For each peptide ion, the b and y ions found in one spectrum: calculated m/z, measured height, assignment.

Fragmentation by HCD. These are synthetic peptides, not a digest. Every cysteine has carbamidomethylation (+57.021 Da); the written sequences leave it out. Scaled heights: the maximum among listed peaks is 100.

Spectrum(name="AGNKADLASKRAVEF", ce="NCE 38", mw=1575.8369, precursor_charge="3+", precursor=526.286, mzs=[129.066,166.086,243.109,279.138,371.204,418.735,442.241,454.253,510.795,556.812,557.268,568.309,603.828,621.336,641.865,667.875,670.352,706.386,724.896,741.389,749.430,836.462,907.500,1135.611,1206.648], intensities=[30,100,14,6,21,6,22,11,27,7,66,17,34,22,19,28,48,23,8,15,21,57,39,13,9], ann=["b2","y1","b3","b6 2+","b4","y7 2+","b5","y8 2+","y9 2+","b11 2+","b6","y10 2+","y11 2+","y5","b13 2+","y12 2+","b7","b14 2+","y13 2+","b8","y6","y7","y8","y10","y11"])

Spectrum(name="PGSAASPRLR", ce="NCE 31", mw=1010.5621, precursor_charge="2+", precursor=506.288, mzs=[155.081,175.119,242.114,288.203,313.151,314.698,384.188,385.735,429.251,457.762,471.220,541.357,628.389,699.426,724.374,770.463,837.458,857.495,914.517], intensities=[36,100,37,14,25,8,12,10,23,30,9,36,26,25,13,13,28,18,41], ann=["b2","y1","b3","y2","b4","y5 2+","b5","y7 2+","y8 2+","y9 2+","b6","y4","y5","y6","b8","y7","b9","y8","y9"])

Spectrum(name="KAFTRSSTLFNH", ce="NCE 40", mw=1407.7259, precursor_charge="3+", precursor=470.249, mzs=[156.077,200.139,270.120,417.188,440.238,496.780,530.272,531.770,605.304,640.823,879.468,992.552], intensities=[100,2,17,5,2,2,2,2,3,4,2,2], ann=["y1","b2","y2","y3","b8 2+","b9 2+","y4","y9 2+","y10 2+","y11 2+","b8","b9"])

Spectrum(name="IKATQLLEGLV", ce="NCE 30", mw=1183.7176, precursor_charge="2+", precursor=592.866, mzs=[118.086,231.170,242.186,288.192,313.223,328.211,384.753,417.234,449.274,477.785,530.318,542.330,655.414,768.498,897.540,954.562,1067.646,1071.641], intensities=[40,22,8,6,3,3,5,7,5,15,5,9,28,22,19,100,32,1], ann=["y1","y2","b2","y3","b3","b6 2+","b7 2+","y4","b8 2+","b9 2+","y5","b5","b6","b7","b8","b9","b10","y10"])

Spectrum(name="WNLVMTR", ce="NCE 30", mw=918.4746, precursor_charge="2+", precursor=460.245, mzs=[175.119,276.167,301.130,407.207,414.214,506.276,619.360,733.403], intensities=[14,8,33,51,7,71,100,89], ann=["y1","y2","b2","y3","b3","y4","y5","y6"])

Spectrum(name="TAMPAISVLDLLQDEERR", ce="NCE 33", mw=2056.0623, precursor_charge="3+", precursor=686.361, mzs=[173.092,175.119,304.133,331.220,460.263,529.783,587.297,589.305,643.839,693.373,736.889,793.431,828.949,877.476,942.996,978.515,1058.559], intensities=[26,5,2,4,1,11,2,6,6,5,28,25,23,100,14,2,4], ann=["b2","y1","b3","y2","y3","y8 2+","y9 2+","y4","y10 2+","y11 2+","y12 2+","y13 2+","y14 2+","y15 2+","y16 2+","y17 2+","y8"])

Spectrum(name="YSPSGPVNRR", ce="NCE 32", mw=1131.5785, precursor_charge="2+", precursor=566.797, mzs=[175.119,251.103,349.706,393.222,441.749,485.265,641.384,785.438,882.490,958.474], intensities=[13,8,5,4,100,35,5,6,10,5], ann=["y1","b2","y6 2+","y7 2+","y8 2+","y9 2+","y5","y7","y8","b9"])

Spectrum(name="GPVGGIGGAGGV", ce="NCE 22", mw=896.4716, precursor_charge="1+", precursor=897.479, mzs=[155.081,232.129,254.150,303.166,311.171,360.188,368.193,417.209,481.277,530.293,538.298,587.315,595.320,644.336,666.357,723.378,743.405,780.400,840.457], intensities=[2,2,4,2,4,4,9,31,100,22,32,27,21,82,83,36,7,28,4], ann=["b2","y3","b3","y4","b4","y5","b5","y6","b6","y7","b7","y8","b8","y9","b9","b10","y10","b11","y11"])

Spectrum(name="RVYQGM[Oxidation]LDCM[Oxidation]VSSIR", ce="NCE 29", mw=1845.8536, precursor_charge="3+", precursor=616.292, mzs=[175.119,256.177,274.153,302.664,375.235,376.181,419.240,434.704,462.267,490.237,547.299,548.760,561.336,570.252,604.320,708.371,751.356,864.440,868.402,979.467,983.428,1096.513,1139.497], intensities=[25,10,5,15,20,20,20,20,100,10,40,5,60,5,70,30,65,25,45,30,35,15,5], ann=["y1","b2","b4 2+","b5 2+","y3","b6 2+","b3","y7 2+","y4","b8 2+","b4","y9 2+","y5","b9 2+","b5","y6","b6","b7","y7","b8","y8","y9","b9"])